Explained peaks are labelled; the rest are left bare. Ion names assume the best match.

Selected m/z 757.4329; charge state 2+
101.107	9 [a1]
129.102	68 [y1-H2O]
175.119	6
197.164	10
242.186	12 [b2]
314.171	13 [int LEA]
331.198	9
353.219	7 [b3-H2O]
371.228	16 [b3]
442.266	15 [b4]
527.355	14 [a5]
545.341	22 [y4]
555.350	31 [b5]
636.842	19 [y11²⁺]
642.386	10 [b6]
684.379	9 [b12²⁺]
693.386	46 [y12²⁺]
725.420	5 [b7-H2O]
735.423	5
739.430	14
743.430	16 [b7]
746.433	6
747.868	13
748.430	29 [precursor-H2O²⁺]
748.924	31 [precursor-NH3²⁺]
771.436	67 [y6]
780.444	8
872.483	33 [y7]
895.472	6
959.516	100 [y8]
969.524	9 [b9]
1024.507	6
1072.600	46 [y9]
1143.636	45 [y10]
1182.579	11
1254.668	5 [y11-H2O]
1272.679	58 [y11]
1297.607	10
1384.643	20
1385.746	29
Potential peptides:
* KLEALSTPELREK (firm)
Elemental formula: C66H116N18O22 | Monoisotopic mass: 1512.8512 Da | Mass error: +0.1 ppm | Explained intensity: 83% | Backbone bonds with an ion: 9 of 12 | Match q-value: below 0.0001 | From protein: Carbamoyl phosphate synthase large chain (carB, B2UPH5) | Protein positions: 411-423 | Protein's organism: Akkermansia muciniphila | Measured neutral mass: 1512.851 Da

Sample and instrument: organism=Akkermansia muciniphila ATCC BAA-835. Experimental condition: strain: MucT (ATCC BAA-835); material: cells; medium: basal medium; treatment: vehicle control; time: 21 h. Protease used: trypsin. MS instrument: Orbitrap Exploris 480 | fragmentation: HCD.